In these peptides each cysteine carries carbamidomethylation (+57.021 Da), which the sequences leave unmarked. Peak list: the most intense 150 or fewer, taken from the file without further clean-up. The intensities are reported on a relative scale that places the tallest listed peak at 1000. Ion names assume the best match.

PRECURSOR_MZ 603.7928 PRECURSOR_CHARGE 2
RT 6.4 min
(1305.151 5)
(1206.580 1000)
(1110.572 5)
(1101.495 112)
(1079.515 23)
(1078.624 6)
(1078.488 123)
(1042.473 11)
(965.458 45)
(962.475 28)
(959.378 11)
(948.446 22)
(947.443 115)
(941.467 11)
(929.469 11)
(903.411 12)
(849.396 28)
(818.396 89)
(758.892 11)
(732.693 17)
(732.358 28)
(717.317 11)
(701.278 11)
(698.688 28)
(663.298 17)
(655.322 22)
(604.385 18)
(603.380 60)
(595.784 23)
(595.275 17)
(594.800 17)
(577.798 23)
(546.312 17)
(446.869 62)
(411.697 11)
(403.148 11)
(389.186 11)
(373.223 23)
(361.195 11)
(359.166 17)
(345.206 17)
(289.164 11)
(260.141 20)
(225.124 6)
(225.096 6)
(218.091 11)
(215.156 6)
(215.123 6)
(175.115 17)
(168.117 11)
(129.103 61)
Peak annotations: 818.396 [y7] | 947.443 [y8 +E] | 1078.488 [y9 +M] | 260.141 [b2 +KM] | 389.186 [b3 +E] | 903.411 [b8] | 361.195 [a3] | 595.275 [p-NH3^2] | 1206.580 [p] | 948.446 [y8 13C]
Putative IDs: {"KMEGTDLQER": "strong"}
Mass error: +0.0 ppm | Share of listed intensity explained: 62% | Cleavages seen: 4 of 9 | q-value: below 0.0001 | Observed mass: 1205.571 Da

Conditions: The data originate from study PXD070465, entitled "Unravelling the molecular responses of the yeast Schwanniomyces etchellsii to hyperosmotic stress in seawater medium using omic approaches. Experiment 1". Cells lysed, protein cleaned on 1D SDS-PAGE gel, trypsin digestion; nanoLC C18, 45 min gradient, TripleTOF 6600plus in SWATH mode, spectral library from gel slices. Sample conditions: organism: Schwanniomyces etchellsii; strain: CECT 11406; material: yeast cells. Cleavage enzyme: trypsin. These spectra were measured on TripleTOF 6600+.